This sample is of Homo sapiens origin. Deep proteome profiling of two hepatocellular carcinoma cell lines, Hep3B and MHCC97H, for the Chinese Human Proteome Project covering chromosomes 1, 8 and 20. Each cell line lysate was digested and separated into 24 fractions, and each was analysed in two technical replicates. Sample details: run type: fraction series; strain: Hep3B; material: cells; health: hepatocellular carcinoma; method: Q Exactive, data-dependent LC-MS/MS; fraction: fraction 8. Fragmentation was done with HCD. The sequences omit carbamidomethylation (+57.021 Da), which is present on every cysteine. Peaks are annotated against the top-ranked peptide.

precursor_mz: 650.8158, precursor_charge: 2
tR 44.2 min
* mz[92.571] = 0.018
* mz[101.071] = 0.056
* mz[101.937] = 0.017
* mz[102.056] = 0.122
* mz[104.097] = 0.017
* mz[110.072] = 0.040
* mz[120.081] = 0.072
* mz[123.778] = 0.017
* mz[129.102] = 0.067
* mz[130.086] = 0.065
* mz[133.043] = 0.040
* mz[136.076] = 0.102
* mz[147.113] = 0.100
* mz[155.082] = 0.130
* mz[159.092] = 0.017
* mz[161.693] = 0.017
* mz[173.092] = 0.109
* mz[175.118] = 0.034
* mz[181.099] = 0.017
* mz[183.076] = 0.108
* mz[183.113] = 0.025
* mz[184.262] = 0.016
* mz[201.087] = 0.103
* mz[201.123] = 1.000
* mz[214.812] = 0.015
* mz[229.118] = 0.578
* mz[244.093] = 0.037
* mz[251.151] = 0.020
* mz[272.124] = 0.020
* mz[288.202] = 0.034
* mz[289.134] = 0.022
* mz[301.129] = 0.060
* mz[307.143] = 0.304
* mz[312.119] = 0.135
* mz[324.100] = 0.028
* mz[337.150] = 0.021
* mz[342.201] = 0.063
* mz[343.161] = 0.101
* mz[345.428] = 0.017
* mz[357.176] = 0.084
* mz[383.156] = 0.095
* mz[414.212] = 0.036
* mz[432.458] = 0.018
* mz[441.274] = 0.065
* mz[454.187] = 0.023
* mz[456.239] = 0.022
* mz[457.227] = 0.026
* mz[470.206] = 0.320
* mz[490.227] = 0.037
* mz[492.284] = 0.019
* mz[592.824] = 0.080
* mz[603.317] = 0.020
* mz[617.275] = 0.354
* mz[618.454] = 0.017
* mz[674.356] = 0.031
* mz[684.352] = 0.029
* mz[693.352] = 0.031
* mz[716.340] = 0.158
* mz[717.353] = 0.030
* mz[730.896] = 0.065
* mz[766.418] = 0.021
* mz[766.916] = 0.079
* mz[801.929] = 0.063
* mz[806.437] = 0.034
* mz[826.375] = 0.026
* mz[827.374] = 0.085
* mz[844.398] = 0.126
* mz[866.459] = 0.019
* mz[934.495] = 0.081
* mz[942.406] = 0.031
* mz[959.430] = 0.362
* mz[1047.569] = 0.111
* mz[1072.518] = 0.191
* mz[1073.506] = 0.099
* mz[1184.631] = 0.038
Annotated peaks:
  101.071 imm. Q
  120.081 imm. F
  129.102 y1-H2O+
  130.086 y1-NH3+
  133.043 imm. C(cam)
  136.076 imm. Y
  147.113 y1+
  201.123 a2+
  229.118 b2+
  244.093 internal DQ
  289.134 y2-H2O+
  307.143 y2+
  324.100 internal YC
  342.201 b3+
  343.161 internal DQV
  357.176 internal LDQ
  457.227 b4+
  470.206 y3+
  490.227 internal DQVF
  617.275 y4+
  684.352 b6+
  716.340 y5+
  827.374 y6-NH3+
  844.398 y6+
  942.406 y7-NH3+
  959.430 y7+
  1072.518 y8+
Best match: DLLDQVFYCK
Match probability: 99%
Monoisotopic mass: 1299.6169 Da; Mass error: +0.1 ppm; Explained intensity: 66%; Bond coverage: 8 of 9; Source protein: FYVE, RhoGEF and PH domain-containing protein 4 (FGD4, Q96M96); Location: 226-235